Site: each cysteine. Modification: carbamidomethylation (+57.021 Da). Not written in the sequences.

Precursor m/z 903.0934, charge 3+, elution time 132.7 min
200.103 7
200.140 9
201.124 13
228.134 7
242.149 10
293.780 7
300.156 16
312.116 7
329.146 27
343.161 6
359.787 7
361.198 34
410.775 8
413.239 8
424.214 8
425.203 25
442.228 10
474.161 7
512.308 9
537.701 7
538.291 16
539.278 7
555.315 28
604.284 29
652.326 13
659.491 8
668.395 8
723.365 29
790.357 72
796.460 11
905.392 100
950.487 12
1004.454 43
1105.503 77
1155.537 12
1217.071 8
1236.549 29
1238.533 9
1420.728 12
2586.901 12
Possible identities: {"QAELILQSIDSDGTMTVDWNEWR": "confident"}
Precursor mass error: -0.4 ppm
Backbone bonds with an ion: 13 of 22
Protein: Mitochondrial adenyl nucleotide antiporter SLC25A24 (Slc25a24, Q8BMD8)
Position in protein: 126-148
Identified fragments: 200.103 -> b2 | 201.124 -> internal SI | 242.149 -> internal LQ | 312.116 -> b3-NH3 | 329.146 -> b3 | 361.198 -> y2 | 424.214 -> b4-H2O | 425.203 -> b4-NH3 | 442.228 -> b4 | 538.291 -> b5-NH3 | 555.315 -> b5 | 604.284 -> y4 | 668.395 -> b6 | 790.357 -> y5 | 796.460 -> b7 | 905.392 -> y6 | 1004.454 -> y7 | 1105.503 -> y8 | 1236.549 -> y9

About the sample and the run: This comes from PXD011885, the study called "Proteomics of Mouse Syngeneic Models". The sample is from Mus musculus. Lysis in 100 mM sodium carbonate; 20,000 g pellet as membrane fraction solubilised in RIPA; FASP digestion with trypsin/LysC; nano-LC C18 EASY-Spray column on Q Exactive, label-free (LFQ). Sample conditions: strain: 4T1; tumor type: breast cancer; extract: membrane-enriched fraction. Proteolytic enzyme: trypsin. Fragmentation by HCD; spectra measured on Q Exactive.